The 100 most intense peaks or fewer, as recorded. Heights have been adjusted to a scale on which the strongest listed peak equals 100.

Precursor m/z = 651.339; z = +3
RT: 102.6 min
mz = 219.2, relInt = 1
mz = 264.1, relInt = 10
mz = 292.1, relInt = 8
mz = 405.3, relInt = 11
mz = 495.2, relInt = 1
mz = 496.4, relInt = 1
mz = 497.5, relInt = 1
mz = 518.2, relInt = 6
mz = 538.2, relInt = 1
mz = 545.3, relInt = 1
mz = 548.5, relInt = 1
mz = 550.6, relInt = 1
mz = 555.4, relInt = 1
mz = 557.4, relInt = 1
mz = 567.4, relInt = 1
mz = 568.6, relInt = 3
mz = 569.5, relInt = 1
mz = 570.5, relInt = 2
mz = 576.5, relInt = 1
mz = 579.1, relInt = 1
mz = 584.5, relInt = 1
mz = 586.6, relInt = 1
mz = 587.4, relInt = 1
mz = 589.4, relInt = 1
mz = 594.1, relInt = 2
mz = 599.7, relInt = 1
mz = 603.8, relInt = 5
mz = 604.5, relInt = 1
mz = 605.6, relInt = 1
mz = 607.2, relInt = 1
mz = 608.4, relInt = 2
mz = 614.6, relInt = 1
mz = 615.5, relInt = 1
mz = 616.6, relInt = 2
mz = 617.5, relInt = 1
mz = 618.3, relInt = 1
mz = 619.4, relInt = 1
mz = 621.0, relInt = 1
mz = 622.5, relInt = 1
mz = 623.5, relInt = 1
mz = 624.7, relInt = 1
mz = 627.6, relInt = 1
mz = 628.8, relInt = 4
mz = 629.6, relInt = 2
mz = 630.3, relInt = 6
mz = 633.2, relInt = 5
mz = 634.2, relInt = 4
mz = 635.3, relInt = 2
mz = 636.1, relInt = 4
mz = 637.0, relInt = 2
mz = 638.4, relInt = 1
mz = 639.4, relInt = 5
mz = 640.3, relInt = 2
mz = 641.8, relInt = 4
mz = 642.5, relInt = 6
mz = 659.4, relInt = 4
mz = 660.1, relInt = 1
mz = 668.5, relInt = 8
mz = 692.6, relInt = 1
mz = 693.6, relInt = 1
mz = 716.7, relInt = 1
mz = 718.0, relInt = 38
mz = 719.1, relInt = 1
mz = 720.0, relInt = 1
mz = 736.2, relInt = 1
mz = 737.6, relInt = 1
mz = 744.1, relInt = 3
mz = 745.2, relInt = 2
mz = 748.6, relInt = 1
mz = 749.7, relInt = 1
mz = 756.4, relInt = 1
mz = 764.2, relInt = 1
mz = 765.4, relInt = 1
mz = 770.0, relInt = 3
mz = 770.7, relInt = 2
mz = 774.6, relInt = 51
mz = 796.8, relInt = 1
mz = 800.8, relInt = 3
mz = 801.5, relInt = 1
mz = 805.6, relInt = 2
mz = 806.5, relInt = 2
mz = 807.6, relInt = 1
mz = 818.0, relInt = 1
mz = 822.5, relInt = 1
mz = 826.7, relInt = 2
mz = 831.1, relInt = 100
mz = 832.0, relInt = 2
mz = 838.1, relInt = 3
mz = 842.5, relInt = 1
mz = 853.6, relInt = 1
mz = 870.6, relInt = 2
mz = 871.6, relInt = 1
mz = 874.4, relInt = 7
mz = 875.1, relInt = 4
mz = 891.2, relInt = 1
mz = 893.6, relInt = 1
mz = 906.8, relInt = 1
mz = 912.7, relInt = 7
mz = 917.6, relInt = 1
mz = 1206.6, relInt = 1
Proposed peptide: (cam)-AYLLVEPDLTFDKNEK, more likely than not
Neutral mass: 1950.995 Da
Peak identities:
- a2, 264.1
- b2, 292.1
- b3, 405.3
- y10++, 603.8
- y5, 633.2
- y11-H2O++, 659.4
- y11++, 668.5
- y12++ or b12++, 718.0
- y13++, 774.6
- y14++, 831.1
- y15++, 912.7

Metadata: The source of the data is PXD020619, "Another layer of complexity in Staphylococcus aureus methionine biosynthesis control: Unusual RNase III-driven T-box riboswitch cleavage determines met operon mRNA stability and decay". organism=Staphylococcus aureus subsp. aureus str. Newman. Recorded for this sample: strain: Newman; material: cells; medium: chemically defined medium without methionine; treatment: methionine addition after methionine deprivation; dose: 10 mM methionine; time: 60 min after methionine addition; method: Orbitrap Elite, label-free. Enzymatic digestion was performed using trypsin. Tandem mass spectra were obtained by CID. MS2 resolution: low (0.5 m/z tolerance).